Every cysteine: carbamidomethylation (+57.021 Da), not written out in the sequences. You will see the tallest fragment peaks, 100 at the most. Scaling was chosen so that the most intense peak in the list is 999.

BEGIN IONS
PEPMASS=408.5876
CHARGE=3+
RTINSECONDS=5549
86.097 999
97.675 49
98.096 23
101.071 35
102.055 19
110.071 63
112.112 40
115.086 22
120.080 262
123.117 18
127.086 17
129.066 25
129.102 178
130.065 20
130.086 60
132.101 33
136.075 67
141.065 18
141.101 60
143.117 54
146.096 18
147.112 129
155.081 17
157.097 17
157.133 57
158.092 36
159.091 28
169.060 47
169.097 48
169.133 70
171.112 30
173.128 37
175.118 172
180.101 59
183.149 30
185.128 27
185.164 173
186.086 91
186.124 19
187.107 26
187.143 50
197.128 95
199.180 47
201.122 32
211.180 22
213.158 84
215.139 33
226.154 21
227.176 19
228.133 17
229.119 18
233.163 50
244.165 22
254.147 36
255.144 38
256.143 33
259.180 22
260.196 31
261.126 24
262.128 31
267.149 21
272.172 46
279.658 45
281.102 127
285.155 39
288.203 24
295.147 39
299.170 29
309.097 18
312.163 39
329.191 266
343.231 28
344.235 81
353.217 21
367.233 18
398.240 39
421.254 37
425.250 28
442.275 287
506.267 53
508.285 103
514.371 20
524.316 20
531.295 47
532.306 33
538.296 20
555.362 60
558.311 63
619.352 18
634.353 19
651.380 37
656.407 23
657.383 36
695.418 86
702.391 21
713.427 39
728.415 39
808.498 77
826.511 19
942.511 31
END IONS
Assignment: IVGQLGTILGPR
Confidence: 0.99
Mods: none; Mass error: +1.0 ppm; Explained intensity: 55%; Cleavages seen: 9 of 11; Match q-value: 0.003; Stretches of unproven order: I1-V2, G3-Q4
Annotated peaks:
ion	m/z
y1	175.118
y2	272.172
y3	329.191
y4	442.275
y5	555.362
y6	656.407
y7	713.427
y8	826.511
b2	213.158
b4	398.240
y1-NH3	158.092
y2-NH3	255.144
y3-NH3	312.163
y4-NH3	425.250
y7-H2O	695.418
y8-H2O	808.498
b7-H2O	651.380
a2	185.164
internal GP-CO	127.086
internal VG-CO	129.102
internal LG-CO	143.117
internal GP	155.081
internal VG	157.097
internal LG	171.112
internal GQ	186.086
internal TI-CO	187.143
internal TI-H2O	197.128
internal IL-CO	199.180
internal TI	215.139
internal IL	227.176
internal VGQ	285.155
internal GQL	299.170
immonium L/I	86.097
immonium Q	101.071

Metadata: Protease for the digest: trypsin. Precursors were fragmented using HCD; instrument: Q Exactive Plus.